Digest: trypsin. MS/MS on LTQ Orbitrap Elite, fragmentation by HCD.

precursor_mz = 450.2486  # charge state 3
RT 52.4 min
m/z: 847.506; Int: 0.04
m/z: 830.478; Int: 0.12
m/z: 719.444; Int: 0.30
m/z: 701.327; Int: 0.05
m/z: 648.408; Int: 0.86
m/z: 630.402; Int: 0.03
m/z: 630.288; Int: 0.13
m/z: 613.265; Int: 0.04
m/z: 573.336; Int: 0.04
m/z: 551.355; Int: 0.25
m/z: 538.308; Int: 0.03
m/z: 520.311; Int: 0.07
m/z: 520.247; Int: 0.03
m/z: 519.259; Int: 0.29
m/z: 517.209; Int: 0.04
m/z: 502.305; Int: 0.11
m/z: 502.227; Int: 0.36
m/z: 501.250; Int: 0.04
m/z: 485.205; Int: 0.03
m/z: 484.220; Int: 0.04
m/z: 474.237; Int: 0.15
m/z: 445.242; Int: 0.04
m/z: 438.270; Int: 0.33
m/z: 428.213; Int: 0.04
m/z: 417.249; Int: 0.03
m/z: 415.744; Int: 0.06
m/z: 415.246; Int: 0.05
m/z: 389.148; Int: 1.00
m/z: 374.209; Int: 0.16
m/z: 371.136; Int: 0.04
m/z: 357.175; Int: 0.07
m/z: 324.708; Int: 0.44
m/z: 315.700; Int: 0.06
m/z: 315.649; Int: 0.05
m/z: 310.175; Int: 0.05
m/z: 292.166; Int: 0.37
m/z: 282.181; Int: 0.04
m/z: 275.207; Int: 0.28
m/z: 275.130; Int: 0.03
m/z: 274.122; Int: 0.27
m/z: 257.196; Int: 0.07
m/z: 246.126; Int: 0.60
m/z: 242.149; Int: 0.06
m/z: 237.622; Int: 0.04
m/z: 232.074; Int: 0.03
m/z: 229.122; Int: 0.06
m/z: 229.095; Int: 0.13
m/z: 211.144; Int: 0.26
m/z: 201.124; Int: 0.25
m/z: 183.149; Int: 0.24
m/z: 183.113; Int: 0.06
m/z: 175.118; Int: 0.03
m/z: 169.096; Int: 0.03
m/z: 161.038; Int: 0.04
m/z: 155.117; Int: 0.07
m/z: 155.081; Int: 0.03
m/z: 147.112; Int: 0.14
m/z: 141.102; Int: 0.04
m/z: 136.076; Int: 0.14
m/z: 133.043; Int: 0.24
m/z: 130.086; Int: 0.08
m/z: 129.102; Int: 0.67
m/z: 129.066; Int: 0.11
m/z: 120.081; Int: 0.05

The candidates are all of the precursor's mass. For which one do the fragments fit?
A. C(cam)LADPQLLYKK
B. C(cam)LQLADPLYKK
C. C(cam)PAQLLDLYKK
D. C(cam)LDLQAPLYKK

D
The counts of b and y ions that match are 6 for A, 9 for B, 4 for C and 14 for D.

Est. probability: 99%
Peak assignments:
  129.102 y(1)-H2O
  130.086 y(1)-NH3
  133.043 a(1)
  136.076 Y immonium
  141.102 AP-CO internal
  147.112 y(1)
  169.096 AP internal
  183.149 PL-CO internal
  211.144 PL internal
  242.149 LQ internal
  246.126 a(2)
  257.196 y(2)-H2O
  274.122 b(2)
  275.207 y(2)
  282.181 APL internal
  292.166 YK internal
  324.708 y(5) 2+
  357.175 DLQ internal
  371.136 b(3)-H2O
  374.209 PLY internal
  389.148 b(3)
  415.744 y(7)-NH3 2+
  428.213 DLQA internal
  438.270 y(3)
  445.242 APLY internal
  474.237 a(4)
  484.220 b(4)-H2O
  502.227 b(4)
  502.305 PLYK internal
  538.308 y(9) 2+
  551.355 y(4)
  613.265 b(5)-NH3
  630.288 b(5)
  648.408 y(5)
  701.327 b(6)
  719.444 y(6)
  830.478 y(7)-NH3
  847.506 y(7)